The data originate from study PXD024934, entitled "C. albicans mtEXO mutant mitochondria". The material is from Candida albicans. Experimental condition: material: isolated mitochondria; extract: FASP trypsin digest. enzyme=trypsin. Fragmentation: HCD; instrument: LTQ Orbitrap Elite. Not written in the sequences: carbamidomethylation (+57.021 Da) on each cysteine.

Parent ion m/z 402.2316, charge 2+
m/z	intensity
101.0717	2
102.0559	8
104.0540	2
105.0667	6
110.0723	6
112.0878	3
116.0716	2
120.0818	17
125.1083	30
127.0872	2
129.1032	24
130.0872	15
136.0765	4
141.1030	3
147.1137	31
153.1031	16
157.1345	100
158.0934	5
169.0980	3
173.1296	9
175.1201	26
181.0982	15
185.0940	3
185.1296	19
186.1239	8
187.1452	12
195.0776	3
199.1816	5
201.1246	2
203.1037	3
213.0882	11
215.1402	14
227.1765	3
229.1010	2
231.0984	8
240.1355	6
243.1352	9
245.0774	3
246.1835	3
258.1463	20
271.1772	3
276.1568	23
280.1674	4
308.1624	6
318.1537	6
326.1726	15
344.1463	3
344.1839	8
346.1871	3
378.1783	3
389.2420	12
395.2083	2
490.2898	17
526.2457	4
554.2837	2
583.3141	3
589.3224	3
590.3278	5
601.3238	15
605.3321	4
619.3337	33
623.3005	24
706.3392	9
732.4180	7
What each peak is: y1 at 147.1137; y2 at 276.1568; y3 at 389.2420; y4 at 490.2898; y5 at 619.3337; y6 at 732.4180; b2 at 185.1296; y1-H2O at 129.1032; y1-NH3 at 130.0872; y2-H2O at 258.1463; y5-H2O at 601.3238; a2 at 157.1345; internal TL-CO at 187.1452; internal ET-CO at 203.1037; internal ET-H2O at 213.0882; internal TL at 215.1402; internal ET at 231.0984; internal LE at 243.1352; internal LET-H2O at 326.1726; internal LET at 344.1839; imm E at 102.0559
Assignment: ALETLEK, probability 99%
Error: +6.2 ppm
Share of listed intensity explained: 60%
Cleavages seen: 6 of 6
Taxon: Candida albicans
Precursor neutral mass: 802.449 Da
Residues whose order the peaks leave open: none